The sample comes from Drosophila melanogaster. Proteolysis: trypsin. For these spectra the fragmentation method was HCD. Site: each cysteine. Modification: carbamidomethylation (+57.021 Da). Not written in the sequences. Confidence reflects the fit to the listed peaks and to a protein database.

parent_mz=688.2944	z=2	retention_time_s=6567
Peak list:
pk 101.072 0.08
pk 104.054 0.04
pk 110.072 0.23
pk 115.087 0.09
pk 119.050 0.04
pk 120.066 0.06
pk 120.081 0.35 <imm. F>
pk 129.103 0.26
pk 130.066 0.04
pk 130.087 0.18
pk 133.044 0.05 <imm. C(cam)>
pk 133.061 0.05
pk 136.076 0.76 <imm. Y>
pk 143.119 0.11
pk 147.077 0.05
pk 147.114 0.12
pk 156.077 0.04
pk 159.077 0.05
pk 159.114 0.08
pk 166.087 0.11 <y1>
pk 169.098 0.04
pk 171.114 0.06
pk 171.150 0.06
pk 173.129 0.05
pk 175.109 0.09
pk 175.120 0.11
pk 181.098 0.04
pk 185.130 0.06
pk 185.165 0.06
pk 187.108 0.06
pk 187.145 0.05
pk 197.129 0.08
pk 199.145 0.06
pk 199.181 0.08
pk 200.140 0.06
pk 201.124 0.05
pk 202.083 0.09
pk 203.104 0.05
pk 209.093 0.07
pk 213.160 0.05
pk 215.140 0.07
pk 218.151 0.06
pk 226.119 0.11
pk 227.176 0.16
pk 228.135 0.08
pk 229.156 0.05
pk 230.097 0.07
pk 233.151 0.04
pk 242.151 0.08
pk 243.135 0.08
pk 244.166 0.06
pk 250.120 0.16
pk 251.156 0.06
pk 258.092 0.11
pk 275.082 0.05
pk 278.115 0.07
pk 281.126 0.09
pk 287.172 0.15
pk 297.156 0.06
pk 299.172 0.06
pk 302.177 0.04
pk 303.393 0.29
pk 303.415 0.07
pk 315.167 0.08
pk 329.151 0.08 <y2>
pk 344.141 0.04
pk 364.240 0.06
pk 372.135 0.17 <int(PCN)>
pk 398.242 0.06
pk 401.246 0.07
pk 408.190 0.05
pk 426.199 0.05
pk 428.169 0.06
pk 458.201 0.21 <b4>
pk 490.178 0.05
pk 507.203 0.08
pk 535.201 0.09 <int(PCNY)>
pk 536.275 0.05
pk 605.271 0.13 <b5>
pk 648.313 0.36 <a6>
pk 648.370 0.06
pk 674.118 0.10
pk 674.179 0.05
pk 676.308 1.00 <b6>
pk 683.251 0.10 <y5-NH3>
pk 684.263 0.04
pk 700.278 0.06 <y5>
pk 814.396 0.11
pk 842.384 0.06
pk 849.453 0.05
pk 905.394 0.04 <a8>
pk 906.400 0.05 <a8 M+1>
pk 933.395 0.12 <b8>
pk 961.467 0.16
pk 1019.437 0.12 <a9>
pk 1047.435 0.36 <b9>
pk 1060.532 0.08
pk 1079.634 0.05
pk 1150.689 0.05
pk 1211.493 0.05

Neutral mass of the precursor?
It comes to 1374.574 Da, via (m/z − 1.00728) × 2.

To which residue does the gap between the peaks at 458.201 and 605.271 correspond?
With a residue mass of 147.068, phenylalanine (F) matches the gap of 147.070.

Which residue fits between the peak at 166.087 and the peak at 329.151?
With a residue mass of 163.063, tyrosine (Y) matches the gap of 163.064.

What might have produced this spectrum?
RGEDFAPCNYF
How sure: 0.99